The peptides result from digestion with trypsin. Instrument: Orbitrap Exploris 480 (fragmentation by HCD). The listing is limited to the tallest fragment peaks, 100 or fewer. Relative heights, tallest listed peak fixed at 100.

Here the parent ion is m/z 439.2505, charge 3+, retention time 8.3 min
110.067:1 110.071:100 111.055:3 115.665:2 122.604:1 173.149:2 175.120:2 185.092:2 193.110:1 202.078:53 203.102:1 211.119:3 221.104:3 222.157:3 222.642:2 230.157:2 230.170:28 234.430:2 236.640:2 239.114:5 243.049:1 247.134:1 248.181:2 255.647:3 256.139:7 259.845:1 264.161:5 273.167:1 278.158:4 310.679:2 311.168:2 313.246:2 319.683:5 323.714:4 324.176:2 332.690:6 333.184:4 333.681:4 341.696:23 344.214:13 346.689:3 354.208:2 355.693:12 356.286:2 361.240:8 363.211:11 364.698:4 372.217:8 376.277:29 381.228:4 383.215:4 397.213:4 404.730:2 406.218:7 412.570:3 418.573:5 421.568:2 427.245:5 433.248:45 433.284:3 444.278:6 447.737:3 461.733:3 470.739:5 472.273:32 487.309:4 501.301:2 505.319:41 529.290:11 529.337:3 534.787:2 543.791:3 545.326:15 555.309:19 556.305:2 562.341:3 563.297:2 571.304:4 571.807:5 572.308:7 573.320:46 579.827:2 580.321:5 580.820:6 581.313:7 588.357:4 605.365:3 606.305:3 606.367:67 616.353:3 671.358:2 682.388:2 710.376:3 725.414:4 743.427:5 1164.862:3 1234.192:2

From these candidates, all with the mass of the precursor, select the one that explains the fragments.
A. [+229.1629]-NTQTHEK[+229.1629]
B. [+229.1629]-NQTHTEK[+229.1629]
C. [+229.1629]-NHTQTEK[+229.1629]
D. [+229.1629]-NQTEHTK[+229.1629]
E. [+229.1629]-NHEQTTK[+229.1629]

B fits best. The number of matched b and y ions is 8 for A, 12 for B, 8 for C, 7 for D and 3 for E.

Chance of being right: 0.99
Peak annotations:
  110.071 imm H
  211.119 internal TH-CO
  221.104 internal TH-H2O
  230.170 whole tag
  239.114 internal TH
  344.214 b1
  346.689 b4-H2O 2+
  355.693 b4 2+
  363.211 y4-H2O 2+
  372.217 y4 2+
  376.277 y1
  397.213 b5-H2O 2+
  406.218 b5 2+
  433.248 p-H2O 3+
  444.278 a2
  461.733 b6-H2O 2+
  470.739 b6 2+
  472.273 b2
  487.309 y2-H2O
  505.319 y2
  545.326 a3
  555.309 b3-H2O
  573.320 b3
  588.357 y3-H2O
  606.367 y3
  682.388 a4
  710.376 b4
  725.414 y4-H2O
  743.427 y4